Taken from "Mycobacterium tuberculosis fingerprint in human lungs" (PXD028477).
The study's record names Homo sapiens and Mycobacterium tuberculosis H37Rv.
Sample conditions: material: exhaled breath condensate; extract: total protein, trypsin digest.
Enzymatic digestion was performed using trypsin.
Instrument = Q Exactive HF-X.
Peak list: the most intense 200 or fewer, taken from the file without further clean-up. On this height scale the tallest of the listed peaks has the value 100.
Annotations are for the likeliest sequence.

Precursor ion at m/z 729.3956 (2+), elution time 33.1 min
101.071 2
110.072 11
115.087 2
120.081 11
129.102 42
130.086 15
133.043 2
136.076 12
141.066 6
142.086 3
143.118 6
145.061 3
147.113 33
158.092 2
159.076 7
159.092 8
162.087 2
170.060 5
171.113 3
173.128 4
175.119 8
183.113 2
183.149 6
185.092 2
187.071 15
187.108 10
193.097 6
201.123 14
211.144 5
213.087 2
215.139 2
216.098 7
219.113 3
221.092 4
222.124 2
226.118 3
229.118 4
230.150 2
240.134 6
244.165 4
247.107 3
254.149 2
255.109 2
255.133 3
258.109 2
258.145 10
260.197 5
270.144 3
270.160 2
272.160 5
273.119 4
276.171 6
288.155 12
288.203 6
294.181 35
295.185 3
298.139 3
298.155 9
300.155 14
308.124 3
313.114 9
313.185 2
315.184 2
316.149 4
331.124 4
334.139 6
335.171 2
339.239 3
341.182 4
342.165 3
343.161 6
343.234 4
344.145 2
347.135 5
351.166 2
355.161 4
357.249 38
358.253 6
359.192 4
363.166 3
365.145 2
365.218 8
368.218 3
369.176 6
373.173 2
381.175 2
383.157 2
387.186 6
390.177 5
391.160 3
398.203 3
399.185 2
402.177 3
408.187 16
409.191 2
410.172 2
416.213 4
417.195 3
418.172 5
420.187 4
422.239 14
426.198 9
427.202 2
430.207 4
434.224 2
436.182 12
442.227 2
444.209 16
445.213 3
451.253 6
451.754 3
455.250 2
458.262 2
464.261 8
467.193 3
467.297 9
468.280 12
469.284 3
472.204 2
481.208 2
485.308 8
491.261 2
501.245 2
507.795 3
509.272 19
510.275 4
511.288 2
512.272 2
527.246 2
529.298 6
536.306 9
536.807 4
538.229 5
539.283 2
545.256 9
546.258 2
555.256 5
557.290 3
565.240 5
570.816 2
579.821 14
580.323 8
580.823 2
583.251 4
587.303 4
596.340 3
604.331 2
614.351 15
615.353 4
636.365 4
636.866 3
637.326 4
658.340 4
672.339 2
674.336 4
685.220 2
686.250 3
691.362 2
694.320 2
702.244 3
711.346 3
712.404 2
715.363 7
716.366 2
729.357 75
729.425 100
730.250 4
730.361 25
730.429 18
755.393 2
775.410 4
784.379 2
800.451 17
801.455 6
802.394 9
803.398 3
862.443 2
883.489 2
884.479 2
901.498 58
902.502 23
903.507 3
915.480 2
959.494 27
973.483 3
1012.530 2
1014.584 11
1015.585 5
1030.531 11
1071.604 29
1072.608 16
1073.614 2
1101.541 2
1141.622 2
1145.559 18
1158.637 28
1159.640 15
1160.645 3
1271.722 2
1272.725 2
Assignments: y1 (147.113), y2 (260.197), y3 (357.249), y4 (485.308), y5 (614.351), y6 (800.451), y7 (901.498), y7²⁺ (451.253), y8 (1014.584), y8²⁺ (507.795), y9 (1071.604), y9²⁺ (536.306), y10 (1158.637), y10²⁺ (579.821), y11 (1271.722), y11²⁺ (636.365), b2 (187.071), b3 (300.155), b4 (387.186), b5 (444.209), b6 (557.290), b7 (658.340), b9 (973.483), b10 (1101.541), y1-H2O (129.102), y1-NH3 (130.086), y3-H2O (339.239), y4-H2O (467.297), y4-NH3 (468.280), y5-H2O (596.340), y7-H2O (883.489), y7-NH3 (884.479), y10-H2O²⁺ (570.816), b4-H2O (369.176), b5-H2O (426.198), b6-H2O (539.283), a2 (159.076), a3 (272.160), a4 (359.192), a5 (416.213), a6 (529.298), GI-CO internal (143.118), SG internal (145.061), GI internal (171.113), LS-CO internal (173.128), LS-H2O internal (183.113), PL-CO internal (183.149), LS internal (201.123), PL internal (211.144), IT internal (215.139), QP internal (226.118), DL internal (229.118), LSG-H2O internal (240.134), EQ internal (258.109), LSG internal (258.145), TK[Carboxymethyl]-H2O internal (270.144), TK[Carboxymethyl] internal (288.155), K[Carboxymethyl]E-H2O internal (298.139), K[Carboxymethyl]E internal (316.149), EQP internal (355.161), DLSG internal (373.173), TK[Carboxymethyl]E-H2O internal (399.185), TK[Carboxymethyl]E internal (417.195), GITK[Carboxymethyl] internal (458.262), TK[Carboxymethyl]EQ internal (545.256), Q immonium (101.071), y3 M+1 (358.253), b5-H2O M+1 (427.202), b5 M+1 (445.213), y7²⁺ M+1 (451.754), y4-NH3 M+1 (469.284), y9²⁺ M+1 (536.807), TK[Carboxymethyl]EQ internal M+1 (546.258), y10²⁺ M+1 (580.323), y10²⁺ M+2 (580.823), y5 M+1 (615.353), y11²⁺ M+1 (636.866), y6 M+1 (801.455), y7 M+1 (902.502), y7 M+2 (903.507), y8 M+1 (1015.585), y9 M+1 (1072.608), y9 M+2 (1073.614), y10 M+1 (1159.640), y10 M+2 (1160.645), y11 M+1 (1272.725)
Call: ADLSGITK[Carboxymethyl]EQPLK, 75%; something else, 25%